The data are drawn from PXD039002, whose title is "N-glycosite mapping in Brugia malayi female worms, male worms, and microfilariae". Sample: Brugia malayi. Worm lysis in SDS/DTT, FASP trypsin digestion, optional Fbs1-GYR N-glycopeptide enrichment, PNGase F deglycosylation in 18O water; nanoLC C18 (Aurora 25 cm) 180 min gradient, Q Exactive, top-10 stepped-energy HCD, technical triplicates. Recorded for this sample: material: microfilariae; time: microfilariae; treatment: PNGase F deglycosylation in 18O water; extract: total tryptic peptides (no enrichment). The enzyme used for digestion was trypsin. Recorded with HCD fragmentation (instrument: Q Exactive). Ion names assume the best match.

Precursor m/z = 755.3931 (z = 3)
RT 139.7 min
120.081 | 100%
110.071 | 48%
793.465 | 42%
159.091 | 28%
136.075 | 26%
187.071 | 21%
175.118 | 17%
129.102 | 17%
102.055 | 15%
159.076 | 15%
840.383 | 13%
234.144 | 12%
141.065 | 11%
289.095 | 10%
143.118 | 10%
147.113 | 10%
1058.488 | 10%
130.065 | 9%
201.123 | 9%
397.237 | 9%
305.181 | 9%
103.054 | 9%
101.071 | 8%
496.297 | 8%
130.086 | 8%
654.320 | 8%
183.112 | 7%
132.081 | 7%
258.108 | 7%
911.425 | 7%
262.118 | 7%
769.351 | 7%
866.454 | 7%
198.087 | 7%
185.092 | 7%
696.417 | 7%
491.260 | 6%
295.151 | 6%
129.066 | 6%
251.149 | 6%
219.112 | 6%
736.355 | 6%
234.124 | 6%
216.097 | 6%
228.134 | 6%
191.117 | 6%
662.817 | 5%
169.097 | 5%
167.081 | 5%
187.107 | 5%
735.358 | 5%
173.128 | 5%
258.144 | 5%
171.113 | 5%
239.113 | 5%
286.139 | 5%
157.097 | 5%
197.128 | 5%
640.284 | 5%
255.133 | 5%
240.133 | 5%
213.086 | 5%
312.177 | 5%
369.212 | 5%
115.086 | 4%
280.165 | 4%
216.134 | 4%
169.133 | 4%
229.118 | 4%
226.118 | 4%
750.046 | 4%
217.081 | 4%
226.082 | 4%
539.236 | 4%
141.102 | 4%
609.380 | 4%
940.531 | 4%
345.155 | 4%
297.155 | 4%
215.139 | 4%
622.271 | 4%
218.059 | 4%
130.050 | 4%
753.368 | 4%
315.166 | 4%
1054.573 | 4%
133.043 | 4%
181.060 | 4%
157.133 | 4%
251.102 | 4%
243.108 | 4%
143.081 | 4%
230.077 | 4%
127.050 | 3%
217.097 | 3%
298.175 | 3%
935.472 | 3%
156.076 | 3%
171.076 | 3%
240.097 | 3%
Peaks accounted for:
101.07	immonium Q
102.06	immonium E
110.07	immonium H
120.08	immonium F
133.04	a1
175.12	y1
218.06	b2
280.17	internal PSI-H2O
289.10	b3
295.15	y2-NH3
298.18	internal PSI
312.18	y2
369.21	internal PSIA
397.24	y7^2+
496.30	y4
539.24	b5
609.38	y5
622.27	b6-H2O
640.28	b6
662.82	b12^2+
696.42	y6
735.36	b7-H2O
736.36	b13^2+
753.37	b7
793.47	y7
866.45	b8
935.47	b9-H2O
940.53	y8
1054.57	y9
Rank 1: C(cam)GALHTLLSEQNFPSIAIHR [almost certain]
Chemical formula: C99H158N30O29S
Calculated monoisotopic mass: 2263.1532 Da
Precursor mass error: +1.9 ppm
Bonds covered: 14 of 19
Taxon: Brugia malayi
Precursor neutral mass: 2263.157 Da
Order taken from the database: C1-G2, L4-H5, S9-Q11, A17-I18